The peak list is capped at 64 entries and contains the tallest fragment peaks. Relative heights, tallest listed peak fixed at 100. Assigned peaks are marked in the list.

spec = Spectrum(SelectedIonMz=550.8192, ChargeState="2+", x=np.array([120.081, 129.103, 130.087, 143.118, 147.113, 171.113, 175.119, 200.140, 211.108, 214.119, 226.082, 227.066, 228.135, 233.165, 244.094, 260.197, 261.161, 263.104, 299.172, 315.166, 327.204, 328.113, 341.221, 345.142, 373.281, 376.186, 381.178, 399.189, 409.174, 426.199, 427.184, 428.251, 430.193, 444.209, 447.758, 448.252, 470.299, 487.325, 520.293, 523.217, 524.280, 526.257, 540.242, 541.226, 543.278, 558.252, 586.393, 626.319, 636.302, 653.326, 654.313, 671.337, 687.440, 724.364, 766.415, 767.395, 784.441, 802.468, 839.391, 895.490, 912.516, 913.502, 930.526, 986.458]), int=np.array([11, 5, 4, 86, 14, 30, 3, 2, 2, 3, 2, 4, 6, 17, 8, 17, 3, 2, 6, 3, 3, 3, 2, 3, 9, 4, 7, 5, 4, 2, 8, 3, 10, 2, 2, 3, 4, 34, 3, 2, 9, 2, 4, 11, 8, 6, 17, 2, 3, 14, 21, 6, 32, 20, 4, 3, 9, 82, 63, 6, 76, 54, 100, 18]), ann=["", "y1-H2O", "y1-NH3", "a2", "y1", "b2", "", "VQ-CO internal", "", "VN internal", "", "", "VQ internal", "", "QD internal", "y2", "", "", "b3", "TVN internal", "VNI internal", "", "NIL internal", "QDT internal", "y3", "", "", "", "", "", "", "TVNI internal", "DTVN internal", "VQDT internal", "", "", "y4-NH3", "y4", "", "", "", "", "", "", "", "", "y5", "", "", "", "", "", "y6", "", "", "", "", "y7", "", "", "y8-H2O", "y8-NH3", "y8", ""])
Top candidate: AVQDTVNILK (99%)
Elemental formula: C48H85N13O16
Monoisotopic mass: 1099.6237 Da
Mass error: +0.1 ppm
Organism: Trichoplusia ni
Precursor neutral mass: 1099.624 Da

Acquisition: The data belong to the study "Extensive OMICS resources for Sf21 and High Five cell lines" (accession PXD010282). Organisms in this study: Spodoptera frugiperda and Trichoplusia ni. The sample: strain: High Five; material: cells; extract: tryptic peptides, high pH reversed-phase prefractionated; method: MaxQuant Andromeda peak list, HCD FTMS. Protease used: trypsin. Note that fragments of known charge are reported as if singly charged.